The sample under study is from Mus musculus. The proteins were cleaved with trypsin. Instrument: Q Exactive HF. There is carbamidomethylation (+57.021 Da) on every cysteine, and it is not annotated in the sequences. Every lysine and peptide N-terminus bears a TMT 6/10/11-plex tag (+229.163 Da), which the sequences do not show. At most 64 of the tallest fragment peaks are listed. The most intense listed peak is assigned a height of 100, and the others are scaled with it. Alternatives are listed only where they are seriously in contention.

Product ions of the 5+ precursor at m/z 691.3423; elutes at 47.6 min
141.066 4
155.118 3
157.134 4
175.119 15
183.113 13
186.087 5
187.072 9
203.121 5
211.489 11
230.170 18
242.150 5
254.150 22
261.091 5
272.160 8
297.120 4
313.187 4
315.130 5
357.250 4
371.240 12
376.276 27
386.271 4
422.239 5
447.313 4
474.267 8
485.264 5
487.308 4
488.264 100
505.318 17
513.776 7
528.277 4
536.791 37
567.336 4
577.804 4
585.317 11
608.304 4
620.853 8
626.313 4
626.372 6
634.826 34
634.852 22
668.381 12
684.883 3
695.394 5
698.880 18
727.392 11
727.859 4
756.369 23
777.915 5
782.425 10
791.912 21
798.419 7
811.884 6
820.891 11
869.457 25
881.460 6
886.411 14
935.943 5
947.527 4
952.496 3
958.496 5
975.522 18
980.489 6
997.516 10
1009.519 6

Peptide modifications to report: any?
No reportable modification.

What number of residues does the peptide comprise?
30 residues long.

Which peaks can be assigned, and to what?
mz,ion
175.119,y1 +R
371.240,y3 +PV
485.264,y9^2+
513.776,y10^2+ +G
577.804,y11^2+ +Q
634.826,y12^2+ +N
727.859,y14^2+ +AD
756.369,y15^2+ +G
820.891,y16^2+ +E
886.411,y17^2+ +M
935.943,y18^2+ +V
386.271,b1 +R
975.522,b6
488.264,b6^2+
536.791,b7^2+ +P
585.317,b8^2+ +P
634.852,b9^2+ +V
698.880,b10^2+ +Q
727.392,b11^2+ +G
791.912,b12^2+ +E
567.336,y5-NH3
695.394,y6-NH3
881.460,y8-NH3
952.496,y9-NH3
1009.519,y10-NH3
626.313,y12-NH3^2+
811.884,y16-H2O^2+
422.239,b5-H2O^2+
958.496,b6-NH3
528.277,b7-NH3^2+
947.527,a6
186.087,QG internal
187.072,GE internal
261.091,ME internal
297.120,QGE-H2O internal
315.130,QGE internal
608.304,PPVQGE internal
230.170,whole tag

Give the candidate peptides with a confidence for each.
{"RPQYSNPPVQGEVMEGADNQGAGEQGRPVR": "99%"}